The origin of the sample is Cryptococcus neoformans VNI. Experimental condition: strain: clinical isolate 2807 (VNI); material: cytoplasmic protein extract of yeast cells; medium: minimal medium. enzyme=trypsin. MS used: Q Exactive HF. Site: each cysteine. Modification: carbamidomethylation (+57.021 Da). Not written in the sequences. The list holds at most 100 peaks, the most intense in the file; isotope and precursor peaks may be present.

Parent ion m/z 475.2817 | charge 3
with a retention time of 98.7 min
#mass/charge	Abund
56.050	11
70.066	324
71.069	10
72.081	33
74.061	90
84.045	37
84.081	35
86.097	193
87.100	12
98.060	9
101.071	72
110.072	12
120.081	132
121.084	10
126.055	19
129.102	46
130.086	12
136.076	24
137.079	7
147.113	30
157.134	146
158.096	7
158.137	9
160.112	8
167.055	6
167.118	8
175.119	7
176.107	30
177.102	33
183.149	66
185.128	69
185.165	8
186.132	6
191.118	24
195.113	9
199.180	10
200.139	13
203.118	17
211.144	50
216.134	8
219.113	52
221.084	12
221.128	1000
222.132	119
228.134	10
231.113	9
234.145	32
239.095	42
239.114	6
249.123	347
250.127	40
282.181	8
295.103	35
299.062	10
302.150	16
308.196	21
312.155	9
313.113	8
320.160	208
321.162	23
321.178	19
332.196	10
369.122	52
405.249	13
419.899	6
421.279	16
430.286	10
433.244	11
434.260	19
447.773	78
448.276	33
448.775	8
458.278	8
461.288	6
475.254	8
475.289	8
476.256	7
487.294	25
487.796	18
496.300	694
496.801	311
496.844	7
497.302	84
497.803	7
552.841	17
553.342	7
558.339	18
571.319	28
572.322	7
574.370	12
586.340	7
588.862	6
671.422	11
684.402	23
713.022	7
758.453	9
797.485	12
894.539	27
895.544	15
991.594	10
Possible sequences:
  TFALPPLLHISSK [99%]
Calculated mass: 1422.8235 Da | Intensity explained: 88% | From protein: Uroporphyrinogen decarboxylase (CNAG_06799, J9VHZ0) | Species: Cryptococcus neoformans | Observed mass: 1422.823 Da
Peak labels:
70.066	immonium P
71.069	immonium P isotope
74.061	y1^2+
84.081	immonium K-17
86.097	immonium L/I
87.100	immonium L/I isotope
110.072	immonium H
120.081	immonium F
121.084	immonium F isotope
129.102	y1-18
130.086	y1-17
147.113	y1
157.134	int. AL-28
158.137	int. AL-28 isotope
167.118	int. PP-28
183.149	int. LP-28
185.128	int. AL
186.132	int. AL isotope
191.118	int. FA-28
195.113	int. PP
211.144	int. LP
216.134	y2-18
219.113	int. FA
221.128	a2
222.132	a2 isotope
231.113	b2-18
234.145	y2
249.123	b2
250.127	b2 isotope
282.181	int. ALP
302.150	b3-18
308.196	int. LPP
320.160	b3
321.162	b3 isotope
321.178	y3
332.196	int. FAL
405.249	a4
421.279	int. LPPL
433.244	b4
434.260	y4
447.773	y8^2+
448.276	y8^2+ isotope
448.775	y8^2+ 2nd isotope
461.288	int. PLLH
487.294	y9-18^2+
487.796	y9-18^2+ isotope
496.300	y9^2+
496.801	y9^2+ isotope
497.302	y9^2+ 2nd isotope
497.803	y9^2+ 3rd isotope
552.841	y10^2+
553.342	y10^2+ isotope
558.339	int. PPLLH
571.319	y5
572.322	y5 isotope
574.370	int. PLLHI
671.422	int. PPLLHI
684.402	y6
797.485	y7
894.539	y8
895.544	y8 isotope
991.594	y9